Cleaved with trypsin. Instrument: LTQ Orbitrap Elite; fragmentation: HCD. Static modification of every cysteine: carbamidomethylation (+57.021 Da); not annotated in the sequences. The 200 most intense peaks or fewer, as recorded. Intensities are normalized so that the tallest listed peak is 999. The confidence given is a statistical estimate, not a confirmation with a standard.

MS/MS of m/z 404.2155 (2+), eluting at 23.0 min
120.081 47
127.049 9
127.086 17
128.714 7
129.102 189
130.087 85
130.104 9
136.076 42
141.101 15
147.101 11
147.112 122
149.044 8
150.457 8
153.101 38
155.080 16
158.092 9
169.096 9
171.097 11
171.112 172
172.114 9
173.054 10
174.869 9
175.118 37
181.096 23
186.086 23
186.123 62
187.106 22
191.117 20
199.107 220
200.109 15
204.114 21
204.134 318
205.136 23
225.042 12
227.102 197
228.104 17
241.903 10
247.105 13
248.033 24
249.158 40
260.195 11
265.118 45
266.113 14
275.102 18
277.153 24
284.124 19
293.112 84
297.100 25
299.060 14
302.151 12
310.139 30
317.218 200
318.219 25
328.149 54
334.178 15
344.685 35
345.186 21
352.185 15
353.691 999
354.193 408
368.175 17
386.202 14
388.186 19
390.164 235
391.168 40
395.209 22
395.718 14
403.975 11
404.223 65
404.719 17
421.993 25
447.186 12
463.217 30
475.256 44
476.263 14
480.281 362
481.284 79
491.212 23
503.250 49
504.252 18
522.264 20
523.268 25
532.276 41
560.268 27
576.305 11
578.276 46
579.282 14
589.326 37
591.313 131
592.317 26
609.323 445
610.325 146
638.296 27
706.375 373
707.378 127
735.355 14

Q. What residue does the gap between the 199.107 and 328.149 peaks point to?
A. The two peaks differ by 129.042; this matches glutamate (E), residue mass 129.043.

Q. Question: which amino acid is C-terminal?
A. Lysine, i.e. K.

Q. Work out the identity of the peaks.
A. 147.112 (y1) | 204.134 (y2) | 317.218 (y3) | 480.281 (y4) | 609.323 (y5) | 706.375 (y6) | 353.691 (y6++) | 199.107 (b2) | 328.149 (b3) | 491.212 (b4) | 129.102 (y1-H2O) | 130.087 (y1-NH3) | 186.123 (y2-H2O) | 187.106 (y2-NH3) | 591.313 (y5-H2O) | 344.685 (y6-H2O++) | 181.096 (b2-H2O) | 310.139 (b3-H2O) | 171.112 (a2) | 463.217 (a4) | 395.209 (prec-H2O++) | 227.102 (int PE) | 249.158 (int YL-CO) | 265.118 (int EY-CO) | 275.102 (int EY-H2O) | 277.153 (int YL) | 293.112 (int EY) | 390.164 (int PEY) | 503.250 (int PEYL) | 560.268 (int PEYLG) | 136.076 (immonium Y) | 130.104 (y1-H2O isotope) | 172.114 (a2 isotope) | 200.109 (b2 isotope) | 205.136 (y2 isotope) | 228.104 (int PE isotope) | 318.219 (y3 isotope) | 345.186 (y6-H2O++ isotope) | 354.193 (y6++ isotope) | 391.168 (int PEY isotope) | 481.284 (y4 isotope) | 504.252 (int PEYL isotope) | 592.317 (y5-H2O isotope) | 610.325 (y5 isotope) | 707.378 (y6 isotope)

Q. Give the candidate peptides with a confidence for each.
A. TPEYLGK - 99%

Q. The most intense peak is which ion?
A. That's y6++ at m/z 353.691, in other words the last 6 residues (PEYLGK), charge 2+.

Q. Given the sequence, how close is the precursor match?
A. From the calculated m/z, 404.2160, an error of -1.2 ppm follows.

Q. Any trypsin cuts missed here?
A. No missed sites.

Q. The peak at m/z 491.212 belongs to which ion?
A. m/z 491.212 is identified as b4, representing the first 4 residues (TPEY), charge 1+.